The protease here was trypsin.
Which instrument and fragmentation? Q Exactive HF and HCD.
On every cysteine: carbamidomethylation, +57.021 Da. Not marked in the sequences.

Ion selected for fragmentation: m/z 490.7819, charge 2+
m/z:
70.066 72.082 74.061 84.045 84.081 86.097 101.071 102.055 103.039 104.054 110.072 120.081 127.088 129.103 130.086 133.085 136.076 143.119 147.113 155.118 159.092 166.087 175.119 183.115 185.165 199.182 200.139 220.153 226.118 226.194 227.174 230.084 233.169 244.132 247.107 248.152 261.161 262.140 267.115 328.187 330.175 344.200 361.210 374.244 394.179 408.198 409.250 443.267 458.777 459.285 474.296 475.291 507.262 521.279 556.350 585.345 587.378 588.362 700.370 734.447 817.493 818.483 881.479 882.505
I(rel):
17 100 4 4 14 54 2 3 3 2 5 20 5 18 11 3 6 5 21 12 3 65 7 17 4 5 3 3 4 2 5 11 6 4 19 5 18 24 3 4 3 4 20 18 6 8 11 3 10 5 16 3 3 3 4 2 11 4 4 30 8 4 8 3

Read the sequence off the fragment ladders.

Precursor: m/z 490.7819; charge: 2+; neutral mass: 979.549 Da.

With water plus a proton (19.018) as the starting point, the y ladder from the C-terminus reads:
y1 147.113: +128.095 = K
y2 262.140: +115.027 = D
y3 361.210: +99.070 = V
y4 474.296: +113.086 = L/I
y5 587.378: +113.082 = L/I
y6 734.447: +147.069 = F
y7 881.479: +147.032 = M(+15.99)
The whole peptide (MH+) lies 99.08 above the last y ion, matching V

The b series goes from the N-terminus, and its starting value is a proton (1.007):
b2 247.107: +246.100 = possibly M(+15.99) + V (order not shown)
b3 394.179: +147.072 = F
b4 507.262: +113.083 = L/I

Sequence matched: VM(+15.99)FLLVDK (theoretical mass 979.541 Da). Telling L from I takes more than these masses.

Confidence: 0.99
What each peak is:
y1: 147.113
y2: 262.140
y3: 361.210
y4: 474.296
y5: 587.378
y6: 734.447
y7: 881.479
b2: 247.107
b3: 394.179
b4: 507.262
y1-18: 129.103
y1-17: 130.086
y2-18: 244.132
b2-64: 183.115
b4-64: 443.267
b5-64: 556.350
parent-64(2+): 458.777
internal-LL-28: 199.182
internal-LL: 227.174
internal-FL: 261.161
internal-LVD: 328.187
internal-FLL: 374.244
internal-M(+15.99)FL: 408.198
internal-M(+15.99)FLL: 521.279
imm(V): 72.082
imm(K-17): 84.081
imm(L/I): 86.097
imm(M): 104.054
imm(F): 120.081